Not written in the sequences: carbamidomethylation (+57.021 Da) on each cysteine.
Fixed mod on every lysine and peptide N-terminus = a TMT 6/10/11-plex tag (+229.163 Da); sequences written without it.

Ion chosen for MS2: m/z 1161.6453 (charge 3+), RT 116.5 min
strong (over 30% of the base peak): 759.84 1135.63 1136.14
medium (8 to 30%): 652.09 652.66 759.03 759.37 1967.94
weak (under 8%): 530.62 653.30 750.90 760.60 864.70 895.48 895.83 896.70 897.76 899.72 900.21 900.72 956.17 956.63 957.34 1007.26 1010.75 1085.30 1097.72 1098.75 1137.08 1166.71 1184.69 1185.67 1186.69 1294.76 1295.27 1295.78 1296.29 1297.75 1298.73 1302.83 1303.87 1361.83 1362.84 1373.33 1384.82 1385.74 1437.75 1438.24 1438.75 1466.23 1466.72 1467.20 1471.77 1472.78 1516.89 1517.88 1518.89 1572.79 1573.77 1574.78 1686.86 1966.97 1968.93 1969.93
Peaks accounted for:
652.09: b7^2
759.03: b9^2
895.48: y9
899.72: b12^2
956.17: b13^2
1294.76: b20^2
1297.75: y13
1298.73: y13+i
1302.83: b7
1303.87: b7+i
1471.77: y15
1472.78: y15+i
1516.89: b9
1517.88: b9+i
1572.79: y16
1573.77: y16+i
1966.97: y20
Peptide: KYRIPADVDPLAITSSLSSDGVLTVN[Ammonia-loss]GPR
P(correct): 0.35
Precursor neutral mass: 3481.914 Da

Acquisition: Species listed for the study: Homo sapiens and Bos taurus. The sample: material: eye lens; extract: tryptic peptides, high-pH reversed-phase fraction; fraction: 4. Peptides were generated by digestion with trypsin. Precursors were fragmented using CID; instrument: Orbitrap Fusion Lumos. Fragments were measured at unit resolution, so match them within 0.5 m/z.